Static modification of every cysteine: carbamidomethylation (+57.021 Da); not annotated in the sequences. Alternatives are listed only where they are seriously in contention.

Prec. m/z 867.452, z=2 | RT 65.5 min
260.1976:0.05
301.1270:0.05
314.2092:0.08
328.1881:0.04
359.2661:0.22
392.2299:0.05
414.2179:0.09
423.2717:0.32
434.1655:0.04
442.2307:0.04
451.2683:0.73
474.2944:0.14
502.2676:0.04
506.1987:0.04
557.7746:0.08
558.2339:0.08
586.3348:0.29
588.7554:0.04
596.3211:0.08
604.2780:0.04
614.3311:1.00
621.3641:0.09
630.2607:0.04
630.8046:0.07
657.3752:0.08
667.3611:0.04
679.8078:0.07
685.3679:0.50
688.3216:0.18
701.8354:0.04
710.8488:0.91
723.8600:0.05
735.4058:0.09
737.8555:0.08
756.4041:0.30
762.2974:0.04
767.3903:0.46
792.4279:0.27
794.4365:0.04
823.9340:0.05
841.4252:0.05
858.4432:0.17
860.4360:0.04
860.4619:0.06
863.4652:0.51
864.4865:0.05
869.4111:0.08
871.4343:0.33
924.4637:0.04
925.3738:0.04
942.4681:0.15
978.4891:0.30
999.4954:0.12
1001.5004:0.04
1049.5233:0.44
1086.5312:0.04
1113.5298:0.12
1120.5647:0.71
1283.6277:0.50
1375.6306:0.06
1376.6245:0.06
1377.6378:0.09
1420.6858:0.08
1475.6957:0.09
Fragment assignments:
ion	m/z
y2 +LK	260.1976
y3 +V	359.2661
y4 +D	474.2944
y5 +F	621.3641
y6 +N	735.4058
y7 +G	792.4279
y8 +A	863.4652
y9 +D	978.4891
y10 +A	1049.5233
y11 +A	1120.5647
y12 +Y	1283.6277
y13 +H	1420.6858
y13 2+	710.8488
y14 2+ +L	767.3903
y15 2+ +L	823.9340
b3 +SLL	314.2092
b4 +H	451.2683
b5 +Y	614.3311
b6 +A	685.3679
b7 +A	756.4041
b8 +D	871.4343
b9 +A	942.4681
b10 +G	999.4954
b11 +N	1113.5298
b12 2+ +F	630.8046
b13 +D	1375.6306
b13 2+	688.3216
b14 2+ +V	737.8555
y13-H2O 2+	701.8354
b5-H2O	596.3211
b6-H2O	667.3611
b9-H2O	924.4637
b13-NH3 2+	679.8078
a4	423.2717
a5	586.3348
a6	657.3752
precursor-H2O 2+	858.4432
internal DVL	328.1881
internal LHY	414.2179
internal GNFD	434.1655
b13 13C	1376.6245
b13 13C2	1377.6378
Putative peptide: SLLHYAADAGNFDVLK, probability 99%
Modified residues: none
Formula: C79H120N20O24
Cleavages seen: 14 of 15

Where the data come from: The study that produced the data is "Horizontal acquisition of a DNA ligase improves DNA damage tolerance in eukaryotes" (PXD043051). Sample organism: Adineta vaga. Sample details: material: whole animal soluble protein extract. Digestion enzyme: trypsin. The instrument in this experiment was timsTOF Pro.